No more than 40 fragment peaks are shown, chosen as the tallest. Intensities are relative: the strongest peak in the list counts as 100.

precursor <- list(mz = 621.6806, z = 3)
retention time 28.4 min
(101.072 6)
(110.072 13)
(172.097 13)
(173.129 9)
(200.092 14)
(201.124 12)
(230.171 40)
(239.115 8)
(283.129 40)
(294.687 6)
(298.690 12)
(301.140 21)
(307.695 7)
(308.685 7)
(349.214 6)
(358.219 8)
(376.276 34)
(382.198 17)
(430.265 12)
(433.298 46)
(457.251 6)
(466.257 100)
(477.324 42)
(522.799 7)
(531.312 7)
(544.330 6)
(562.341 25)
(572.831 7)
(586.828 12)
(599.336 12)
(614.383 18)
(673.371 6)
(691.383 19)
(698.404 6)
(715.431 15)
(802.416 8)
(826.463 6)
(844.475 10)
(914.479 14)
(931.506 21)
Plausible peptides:
- (tmt)-TREVTDLQEEGK(tmt) [high, 99%]
Modified residues: a TMT 6/10/11-plex tag on the N-terminus and a TMT 6/10/11-plex tag on K12 | Calculated mass: 1862.0151 Da | Precursor mass error: +2.6 ppm | Intensity explained: 63% | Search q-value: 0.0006 | Protein's organism: Mus musculus | Residues the ladder does not order: T1-E3, T5-D6
Labelled peaks:
376.276 y1
433.298 y2
562.341 y3
691.383 y4
308.685 b3 2+
715.431 b4
358.219 b4 2+
931.506 b6
466.257 b6 2+
522.799 b7 2+
586.828 b8 2+
544.330 y3-H2O
673.371 y4-H2O
802.416 y5-NH3
599.336 b3-NH3
698.404 b4-NH3
349.214 b4-H2O 2+
914.479 b6-NH3
457.251 b6-H2O 2+
173.129 internal VT-CO
201.124 internal VT
101.072 Q immonium
230.171 cleaved tag

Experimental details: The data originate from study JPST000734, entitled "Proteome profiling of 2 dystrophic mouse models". Species sampled: Mus musculus. Enzyme: trypsin. Mass spectrometer Q Exactive, fragmentation HCD.